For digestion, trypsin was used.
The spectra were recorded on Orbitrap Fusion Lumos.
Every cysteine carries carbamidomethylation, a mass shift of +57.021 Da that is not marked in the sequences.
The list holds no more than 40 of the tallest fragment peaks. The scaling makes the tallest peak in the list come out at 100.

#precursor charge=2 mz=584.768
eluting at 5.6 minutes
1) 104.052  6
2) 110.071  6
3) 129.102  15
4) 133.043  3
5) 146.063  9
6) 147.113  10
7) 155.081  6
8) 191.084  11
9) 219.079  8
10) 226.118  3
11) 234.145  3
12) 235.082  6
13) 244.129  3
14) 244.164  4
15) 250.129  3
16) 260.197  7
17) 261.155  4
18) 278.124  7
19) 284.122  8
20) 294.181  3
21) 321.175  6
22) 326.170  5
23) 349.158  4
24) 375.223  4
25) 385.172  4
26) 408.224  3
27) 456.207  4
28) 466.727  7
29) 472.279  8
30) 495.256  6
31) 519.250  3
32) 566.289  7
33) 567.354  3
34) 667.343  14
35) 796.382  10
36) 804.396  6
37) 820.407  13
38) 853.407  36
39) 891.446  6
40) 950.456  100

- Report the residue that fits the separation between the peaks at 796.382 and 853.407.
  Gap of 57.025 observed, consistent with residue mass 57.021 for glycine (G).

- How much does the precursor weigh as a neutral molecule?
  1167.521 Da; that is (m/z − 1.00728) times 2.

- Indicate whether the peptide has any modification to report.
  Nope.

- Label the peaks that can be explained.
  147.113	y1 +K
261.155	y2 +N
408.224	y3 +F
495.256	y4 +S
566.289	y5 +A
667.343	y6 +T
796.382	y7 +E
853.407	y8 +G
950.456	y9 +P
519.250	y10^2 +S
219.079	b2 +MS
129.102	y1-H2O
244.129	y2-NH3
466.727	y9-H2O^2
191.084	a2
155.081	int PG
284.122	int PGE
385.172	int PGET
456.207	int PGETA
104.052	imm(M)

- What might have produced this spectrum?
  1. MSPGETASFNK: confident